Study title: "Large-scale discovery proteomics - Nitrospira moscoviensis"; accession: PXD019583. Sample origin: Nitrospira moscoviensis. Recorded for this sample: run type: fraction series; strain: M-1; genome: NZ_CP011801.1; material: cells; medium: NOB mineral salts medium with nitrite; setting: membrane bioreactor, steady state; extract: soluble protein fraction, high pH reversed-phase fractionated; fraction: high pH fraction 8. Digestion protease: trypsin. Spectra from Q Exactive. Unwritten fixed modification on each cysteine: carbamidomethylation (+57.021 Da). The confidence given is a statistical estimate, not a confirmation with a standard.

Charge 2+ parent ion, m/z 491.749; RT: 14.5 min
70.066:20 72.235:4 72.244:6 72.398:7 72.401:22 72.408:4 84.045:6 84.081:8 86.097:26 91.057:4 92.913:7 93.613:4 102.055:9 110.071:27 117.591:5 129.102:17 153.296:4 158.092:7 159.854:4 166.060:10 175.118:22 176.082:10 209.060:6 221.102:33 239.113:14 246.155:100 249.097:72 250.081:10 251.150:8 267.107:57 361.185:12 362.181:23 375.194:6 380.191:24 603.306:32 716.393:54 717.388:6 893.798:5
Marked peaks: y(1) +R 175.118, y(2) +A 246.155, y(3) +D 361.185, y(5) +IE 603.306, y(6) +L 716.393, b(2) +EH 267.107, b(3) +L 380.191, y(1)-NH3 158.092, b(2)-H2O 249.097, b(3)-H2O 362.181, a(1) 102.055, a(2) 239.113, internal HL 251.150, immonium E-H2O 84.045, immonium L/I 86.097, immonium H 110.071
Match: EHLIEDAR (prob. 99%)
Modified residues: none
Elemental formula: C41H67N13O15
Monoisotopic mass: 981.4880 Da
Protein match: Glucose-1-phosphate adenylyltransferase (glgC1, A0A0K2GD78)
Location: 208-215
Protein's organism: Nitrospira moscoviensis
Neutral mass: 981.483 Da